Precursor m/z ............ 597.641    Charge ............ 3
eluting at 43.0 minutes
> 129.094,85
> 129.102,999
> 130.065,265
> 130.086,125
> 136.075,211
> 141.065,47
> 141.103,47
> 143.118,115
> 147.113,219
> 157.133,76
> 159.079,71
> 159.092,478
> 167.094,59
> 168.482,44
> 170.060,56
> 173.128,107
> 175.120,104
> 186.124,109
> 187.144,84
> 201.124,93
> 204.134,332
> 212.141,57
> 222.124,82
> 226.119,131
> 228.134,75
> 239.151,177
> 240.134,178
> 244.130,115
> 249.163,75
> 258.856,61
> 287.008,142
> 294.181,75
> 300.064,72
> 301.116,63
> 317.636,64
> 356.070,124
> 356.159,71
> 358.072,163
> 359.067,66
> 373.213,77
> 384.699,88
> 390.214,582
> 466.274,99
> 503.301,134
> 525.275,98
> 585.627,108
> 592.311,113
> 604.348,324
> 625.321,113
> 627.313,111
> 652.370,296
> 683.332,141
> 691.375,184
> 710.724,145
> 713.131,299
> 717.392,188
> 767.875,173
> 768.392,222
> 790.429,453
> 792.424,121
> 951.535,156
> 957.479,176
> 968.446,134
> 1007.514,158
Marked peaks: 147.113 = y1, 204.134 = y2, 390.214 = y3, 503.301 = y4, 604.348 = y5, 790.429 = y6, 625.321 = y10(2+), 767.875 = y13(2+), 129.102 = y1-H2O, 130.086 = y1-NH3, 186.124 = y2-H2O, 239.151 = b2-H2O, 240.134 = b2-NH3, 525.275 = b5-NH3, 652.370 = b6-H2O, 768.392 = b7-NH3, 384.699 = b7-NH3(2+), 159.092 = imm(W)
Suggested sequence: QKGLDKDSEWTIWGK, probability 99%
Modifications: none
Formula: C81H123N21O25
Backbone bonds with an ion: 8 of 14
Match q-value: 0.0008
Species: Candida albicans
Measured neutral mass: 1789.901 Da
Residues the ladder does not order: Q1-K2, G3-D5, K6-E9

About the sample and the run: Taxonomy: Candida albicans. The sample: strain: T0; genotype: wild type; material: cells; medium: YPD; time: exponential phase (OD 1.0-1.5). The peptides result from digestion with trypsin. Acquisition was done on Q Exactive.